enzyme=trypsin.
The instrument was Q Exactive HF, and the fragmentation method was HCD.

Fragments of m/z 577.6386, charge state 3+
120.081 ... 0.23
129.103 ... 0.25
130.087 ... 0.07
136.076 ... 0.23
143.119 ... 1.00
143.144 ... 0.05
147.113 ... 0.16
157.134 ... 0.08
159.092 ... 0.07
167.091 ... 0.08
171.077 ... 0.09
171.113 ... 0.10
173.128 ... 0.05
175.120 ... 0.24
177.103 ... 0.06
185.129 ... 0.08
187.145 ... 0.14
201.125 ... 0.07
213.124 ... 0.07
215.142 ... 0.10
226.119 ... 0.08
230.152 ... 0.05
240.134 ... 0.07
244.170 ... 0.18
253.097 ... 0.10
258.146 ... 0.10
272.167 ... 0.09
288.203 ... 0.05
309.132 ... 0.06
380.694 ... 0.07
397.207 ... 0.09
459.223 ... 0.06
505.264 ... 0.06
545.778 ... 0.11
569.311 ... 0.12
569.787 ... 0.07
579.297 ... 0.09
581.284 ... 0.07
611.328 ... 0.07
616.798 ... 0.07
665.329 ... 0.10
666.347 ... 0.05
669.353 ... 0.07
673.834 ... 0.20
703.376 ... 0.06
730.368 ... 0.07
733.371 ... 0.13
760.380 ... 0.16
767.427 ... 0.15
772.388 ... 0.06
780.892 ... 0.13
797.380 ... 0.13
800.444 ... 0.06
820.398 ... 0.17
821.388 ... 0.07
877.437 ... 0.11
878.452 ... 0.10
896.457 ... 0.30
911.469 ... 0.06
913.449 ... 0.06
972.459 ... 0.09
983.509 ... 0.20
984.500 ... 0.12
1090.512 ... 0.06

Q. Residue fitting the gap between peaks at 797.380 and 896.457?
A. The match is valine (V): gap 99.077, residue mass 99.068.

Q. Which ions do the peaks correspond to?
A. 175.120: y1 +R, 505.264: y5, 797.380: y7 +EY, 896.457: y8 +V, 1090.512: y9 +H[Carbamidomethyl], 545.778: y9²⁺, 581.284: y10²⁺ +A, 616.798: y11²⁺ +A, 673.834: y12²⁺ +N, 730.368: y13²⁺ +I, 780.892: y14²⁺ +T, 171.113: b2 +GI, 878.452: y8-H2O, 772.388: y14-NH3²⁺, 143.119: a2, 244.170: a3, 136.076: immonium Y

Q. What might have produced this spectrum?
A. GITINAAH[Carbamidomethyl]VEYSTAAR
Chance of being right: 0.90

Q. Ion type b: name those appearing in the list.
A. b2.

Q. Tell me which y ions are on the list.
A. y1, y5, y7, y8, y9, y10, y11, y12, y13 and y14.

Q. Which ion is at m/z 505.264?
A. Ion y5 is the peak at m/z 505.264: the last 5 residues (STAAR), charge 1+.